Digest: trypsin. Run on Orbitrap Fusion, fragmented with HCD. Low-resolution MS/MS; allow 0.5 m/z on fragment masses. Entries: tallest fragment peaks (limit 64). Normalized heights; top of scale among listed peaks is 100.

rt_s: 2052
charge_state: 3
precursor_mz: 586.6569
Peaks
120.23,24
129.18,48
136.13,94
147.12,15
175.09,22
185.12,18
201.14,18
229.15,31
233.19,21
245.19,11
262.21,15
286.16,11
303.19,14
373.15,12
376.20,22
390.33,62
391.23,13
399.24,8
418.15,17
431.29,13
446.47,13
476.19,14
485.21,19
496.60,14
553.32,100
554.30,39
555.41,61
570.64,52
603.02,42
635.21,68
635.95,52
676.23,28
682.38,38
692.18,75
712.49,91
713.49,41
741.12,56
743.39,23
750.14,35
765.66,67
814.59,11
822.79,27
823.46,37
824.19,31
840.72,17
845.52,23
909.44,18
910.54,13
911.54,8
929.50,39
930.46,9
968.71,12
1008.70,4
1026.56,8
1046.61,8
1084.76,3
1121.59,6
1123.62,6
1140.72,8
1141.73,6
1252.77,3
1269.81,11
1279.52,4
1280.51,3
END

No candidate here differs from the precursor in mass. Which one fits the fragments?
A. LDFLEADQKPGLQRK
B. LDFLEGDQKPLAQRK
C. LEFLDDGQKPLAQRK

Answer: B (LDFLEGDQKPLAQRK). b and y ions matched to peaks: 12 for A, 17 for B and 12 for C.

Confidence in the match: very strong
Annotated peaks: immonium F = 120.23; y1-H2O = 129.18; y1 = 147.12; a2 = 201.14; b2 = 229.15; b4++ = 245.19; y2-NH3 = 286.16; y2 = 303.19; b3 = 376.20; y3 = 431.29; y8++ or y4-NH3 = 485.21; y10++ = 570.64; y11++ = 635.21; y12++ = 692.18; y6 = 712.49; y6 isotope = 713.49; y13++ = 765.66; y14++ = 822.79; y7 = 840.72; y8 = 968.71; b9 = 1046.61; y10-NH3 = 1123.62; y10 = 1140.72; y10 isotope = 1141.73; y11-NH3 = 1252.77; y11 = 1269.81